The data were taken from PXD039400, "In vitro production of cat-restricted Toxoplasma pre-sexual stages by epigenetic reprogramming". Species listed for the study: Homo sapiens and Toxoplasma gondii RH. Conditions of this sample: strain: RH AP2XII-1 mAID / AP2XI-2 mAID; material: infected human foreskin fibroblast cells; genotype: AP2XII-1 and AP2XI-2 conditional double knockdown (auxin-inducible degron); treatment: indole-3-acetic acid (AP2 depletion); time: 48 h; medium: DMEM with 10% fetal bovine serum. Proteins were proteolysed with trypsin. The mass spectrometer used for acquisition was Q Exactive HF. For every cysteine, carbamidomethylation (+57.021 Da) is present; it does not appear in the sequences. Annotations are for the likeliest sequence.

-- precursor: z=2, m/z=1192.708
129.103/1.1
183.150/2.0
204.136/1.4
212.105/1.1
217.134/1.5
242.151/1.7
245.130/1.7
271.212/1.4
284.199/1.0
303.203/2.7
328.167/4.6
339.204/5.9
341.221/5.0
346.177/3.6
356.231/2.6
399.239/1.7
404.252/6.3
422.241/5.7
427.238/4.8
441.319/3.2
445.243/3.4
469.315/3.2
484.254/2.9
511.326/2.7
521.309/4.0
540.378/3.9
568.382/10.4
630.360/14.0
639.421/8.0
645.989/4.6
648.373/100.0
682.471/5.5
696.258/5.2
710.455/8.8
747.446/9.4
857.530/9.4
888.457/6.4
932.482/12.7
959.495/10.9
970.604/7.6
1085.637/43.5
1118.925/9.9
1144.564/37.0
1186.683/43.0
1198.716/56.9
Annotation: 204.136 y2, 303.203 y3, 404.252 y4, 648.373 y6, 747.446 y7, 1186.683 y11, 356.231 b3, 469.315 b4, 568.382 b5, 639.421 b6, 710.455 b7, 857.530 b8, 970.604 b9, 1085.637 b10, 1198.716 b11, 129.103 y1-18, 630.360 y6-18, 339.204 b3-17, 441.319 a4, 217.134 internal PF-28, 242.151 internal QL, 245.130 internal PF, 284.199 internal LVA, 328.167 internal PFT-18, 341.221 internal VQL, 346.177 internal PFT, 445.243 internal TVPF
Candidate sequences: {"KVQLVAAFLDLPLQTVPFTVGK": "99%"}
Mods: none | Chemical formula: C114H186N26O29 | Theoretical neutral mass: 2383.3879 Da | Intensity explained: 75% | Cleavages seen: 14 of 21 | From protein: Elongation factor 1-gamma, putative (BN1205_007630, B9Q2T3) | Residues: 14-35 | Neutral mass: 2383.401 Da